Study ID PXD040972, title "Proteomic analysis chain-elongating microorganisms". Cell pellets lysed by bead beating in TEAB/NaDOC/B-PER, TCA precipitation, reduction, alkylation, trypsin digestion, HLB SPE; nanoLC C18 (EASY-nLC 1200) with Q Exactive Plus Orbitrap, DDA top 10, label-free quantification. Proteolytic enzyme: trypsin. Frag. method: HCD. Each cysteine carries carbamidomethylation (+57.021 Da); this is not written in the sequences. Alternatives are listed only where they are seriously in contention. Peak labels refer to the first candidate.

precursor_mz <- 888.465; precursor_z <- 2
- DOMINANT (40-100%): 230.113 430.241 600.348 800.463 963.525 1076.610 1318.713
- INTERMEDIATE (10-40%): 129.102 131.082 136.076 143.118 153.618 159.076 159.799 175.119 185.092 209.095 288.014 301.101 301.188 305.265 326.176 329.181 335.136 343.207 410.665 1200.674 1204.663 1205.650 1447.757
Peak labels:
175.119  y1+
343.207  y3+
430.241  y4+
600.348  y6+
800.463  y8+
963.525  y9+
1076.610  y10+
1204.663  y11+
1318.713  y12+
1447.757  y13+
159.076  b2+
230.113  b3+
329.181  b4+
131.082  a2+
301.188  a4+
185.092  internal SP
136.076  imm(Y)
Top hit: SAAVENQLYTVGISPAR (0.99)
Formula: C77H126N22O26
Share of listed intensity explained: 73%
Cleavages seen: 12 of 16
Observed mass: 1774.915 Da